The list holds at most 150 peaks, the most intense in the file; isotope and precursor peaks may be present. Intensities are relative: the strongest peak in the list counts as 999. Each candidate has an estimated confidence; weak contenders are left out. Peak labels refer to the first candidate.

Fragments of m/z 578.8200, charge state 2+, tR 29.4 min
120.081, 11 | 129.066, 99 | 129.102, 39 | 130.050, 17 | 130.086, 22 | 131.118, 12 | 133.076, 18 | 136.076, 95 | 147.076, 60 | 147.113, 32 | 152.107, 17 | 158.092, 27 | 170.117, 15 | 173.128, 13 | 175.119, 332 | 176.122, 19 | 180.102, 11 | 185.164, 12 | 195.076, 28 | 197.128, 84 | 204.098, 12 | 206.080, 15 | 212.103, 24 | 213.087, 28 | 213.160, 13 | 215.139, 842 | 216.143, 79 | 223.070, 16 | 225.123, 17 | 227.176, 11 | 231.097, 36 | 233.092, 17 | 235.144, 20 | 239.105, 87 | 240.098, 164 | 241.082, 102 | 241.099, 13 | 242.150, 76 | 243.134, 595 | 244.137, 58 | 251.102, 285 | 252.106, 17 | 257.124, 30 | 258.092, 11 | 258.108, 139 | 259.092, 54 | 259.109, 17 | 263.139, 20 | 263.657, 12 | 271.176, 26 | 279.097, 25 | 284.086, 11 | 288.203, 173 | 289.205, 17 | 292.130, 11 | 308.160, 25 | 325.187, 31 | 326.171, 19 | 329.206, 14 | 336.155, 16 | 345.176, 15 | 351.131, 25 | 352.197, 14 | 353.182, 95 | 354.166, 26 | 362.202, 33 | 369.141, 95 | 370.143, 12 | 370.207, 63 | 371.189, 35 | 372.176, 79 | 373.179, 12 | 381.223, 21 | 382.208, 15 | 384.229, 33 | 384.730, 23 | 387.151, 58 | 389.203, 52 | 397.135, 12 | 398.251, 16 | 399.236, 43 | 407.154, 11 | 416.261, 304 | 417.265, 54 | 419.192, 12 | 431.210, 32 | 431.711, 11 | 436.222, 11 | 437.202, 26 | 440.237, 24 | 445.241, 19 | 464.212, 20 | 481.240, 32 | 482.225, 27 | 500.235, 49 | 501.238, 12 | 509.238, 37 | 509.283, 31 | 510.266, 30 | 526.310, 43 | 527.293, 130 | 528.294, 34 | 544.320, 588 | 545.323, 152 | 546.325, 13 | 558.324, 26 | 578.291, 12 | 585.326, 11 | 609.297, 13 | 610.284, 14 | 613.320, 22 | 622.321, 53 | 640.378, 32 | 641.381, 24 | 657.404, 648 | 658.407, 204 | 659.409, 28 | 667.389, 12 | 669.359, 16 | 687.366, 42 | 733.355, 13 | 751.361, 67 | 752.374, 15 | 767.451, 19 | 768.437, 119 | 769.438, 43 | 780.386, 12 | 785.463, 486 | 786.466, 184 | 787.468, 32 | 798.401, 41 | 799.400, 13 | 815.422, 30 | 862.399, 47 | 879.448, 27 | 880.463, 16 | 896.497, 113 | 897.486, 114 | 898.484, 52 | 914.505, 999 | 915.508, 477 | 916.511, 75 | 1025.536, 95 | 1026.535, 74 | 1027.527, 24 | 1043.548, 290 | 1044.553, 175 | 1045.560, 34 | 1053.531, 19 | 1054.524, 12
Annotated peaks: 175.119 y1 +R, 288.203 y2 +I, 416.261 y3 +Q, 544.320 y4 +Q, 657.404 y5 +L, 329.206 y5++, 785.463 y6 +Q, 914.505 y7 +E, 1043.548 y8 +E, 243.134 b2 +LE, 372.176 b3 +E, 500.235 b4 +Q, 613.320 b5 +L, 158.092 y1-NH3, 271.176 y2-NH3, 398.251 y3-H2O, 399.236 y3-NH3, 526.310 y4-H2O, 527.293 y4-NH3, 640.378 y5-NH3, 768.437 y6-NH3, 896.497 y7-H2O, 897.486 y7-NH3, 1025.536 y8-H2O, 225.123 b2-H2O, 354.166 b3-H2O, 482.225 b4-H2O, 215.139 a2, 585.326 a5, 231.097 int(EE-CO), 240.098 int(EQ-H2O), 241.082 int(EE-H2O), 242.150 int(QL), 257.124 int(QQ), 258.108 int(EQ), 259.092 int(EE), 369.141 int(EEQ-H2O), 370.207 int(QLQ), 387.151 int(EEQ), 176.122 y1 isotope, 216.143 a2 isotope, 241.099 int(EQ-H2O) isotope, 244.137 b2 isotope, 259.109 int(EQ) isotope, 289.205 y2 isotope, 370.143 int(EEQ-H2O) isotope, 373.179 b3 isotope, 417.265 y3 isotope, 501.238 b4 isotope, 528.294 y4-NH3 isotope, 545.323 y4 isotope, 546.325 y4 2nd isotope, 641.381 y5-NH3 isotope, 658.407 y5 isotope, 659.409 y5 2nd isotope, 769.438 y6-NH3 isotope, 786.466 y6 isotope, 787.468 y6 2nd isotope, 898.484 y7-NH3 isotope, 915.508 y7 isotope, 916.511 y7 2nd isotope, 1026.535 y8-H2O isotope, 1044.553 y8 isotope, 1045.560 y8 2nd isotope
Possible peptides:
1. LEEQLQQIR (99%)
PTMs: none | Precursor mass error: +0.6 ppm | Backbone bonds with an ion: 8 of 8 | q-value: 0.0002 | From protein: Keratin, type I cytoskeletal 10 (KRT10, P13645) | Location: 414-422 | Neutral mass: 1155.625 Da | Cleavage: one end was not made by the enzyme

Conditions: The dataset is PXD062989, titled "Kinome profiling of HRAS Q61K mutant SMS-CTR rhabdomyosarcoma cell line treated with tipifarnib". Sample source (organism): Homo sapiens. Sample conditions: strain: SMS-CTR; material: rhabdomyosarcoma cell line; genotype: HRAS Q61K mutant; extract: multiplexed kinase inhibitor bead enrichment. The peptides come from proteins digested with trypsin. Instrument: Q Exactive HF; fragmentation: HCD.